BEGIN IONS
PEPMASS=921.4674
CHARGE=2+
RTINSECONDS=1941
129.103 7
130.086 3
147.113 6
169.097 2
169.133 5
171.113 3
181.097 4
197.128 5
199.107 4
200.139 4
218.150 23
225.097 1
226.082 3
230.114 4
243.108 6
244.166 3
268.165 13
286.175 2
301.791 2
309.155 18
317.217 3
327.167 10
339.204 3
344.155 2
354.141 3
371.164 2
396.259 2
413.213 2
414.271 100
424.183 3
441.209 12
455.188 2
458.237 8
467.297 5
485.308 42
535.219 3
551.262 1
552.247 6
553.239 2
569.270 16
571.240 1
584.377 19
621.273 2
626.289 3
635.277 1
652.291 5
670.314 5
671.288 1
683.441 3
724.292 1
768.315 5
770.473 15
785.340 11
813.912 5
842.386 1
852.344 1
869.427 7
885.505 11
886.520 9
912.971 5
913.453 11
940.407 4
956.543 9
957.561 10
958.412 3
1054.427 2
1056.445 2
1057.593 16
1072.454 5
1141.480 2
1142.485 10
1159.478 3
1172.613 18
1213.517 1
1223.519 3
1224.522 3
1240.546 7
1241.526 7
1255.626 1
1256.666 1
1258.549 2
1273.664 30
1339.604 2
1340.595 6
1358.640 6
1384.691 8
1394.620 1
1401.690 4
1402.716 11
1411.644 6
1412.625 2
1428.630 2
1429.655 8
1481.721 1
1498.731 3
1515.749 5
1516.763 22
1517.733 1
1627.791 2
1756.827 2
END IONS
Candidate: PTQNQTDTADSVVAPVAK [secure, 99%]
PTMs: none
Share of listed intensity explained: 73%
Backbone bonds with an ion: 16 of 17
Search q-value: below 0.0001
Taxon: Sordaria macrospora
Neutral mass: 1840.920 Da
What each peak is: 129.103 y1-H2O; 130.086 y1-NH3; 147.113 y1; 169.097 int. AP; 169.133 int. PV-CO; 171.113 a2; 181.097 b2-H2O; 197.128 int. PV; 199.107 b2; 200.139 y2-H2O; 218.150 y2; 230.114 int. TQ; 243.108 int. QN; 268.165 int. VAP; 286.175 int. SVV; 309.155 b3-H2O; 317.217 y3; 327.167 b3; 339.204 int. APVA; 344.155 int. TQN; 396.259 y4-H2O; 413.213 a4; 414.271 y4; 424.183 b4-NH3; 441.209 b4; 485.308 y5; 551.262 b5-H2O; 552.247 b5-NH3; 569.270 b5; 584.377 y6; 670.314 b6; 683.441 y7; 768.315 b7-NH3; 770.473 y8; 785.340 b7; 885.505 y9; 940.407 b9-NH3; 956.543 y10; 1057.593 y11; 1072.454 b10; 1141.480 b11-H2O; 1159.478 b11; 1172.613 y12; 1240.546 b12-H2O; 1241.526 b12-NH3; 1258.549 b12; 1273.664 y13; 1339.604 b13-H2O; 1340.595 b13-NH3; 1384.691 y14-NH3; 1411.644 b14-NH3; 1498.731 y15-NH3; 1515.749 y15

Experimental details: Material from Sordaria macrospora was analysed. Sample conditions: strain: R19027 (wild type); genotype: wild type; genome: PRJNA391581; material: mycelium; time: 7 days; medium: BMM liquid medium; method: trypsin digestion, pH 8. Peptides were produced with trypsin as the protease.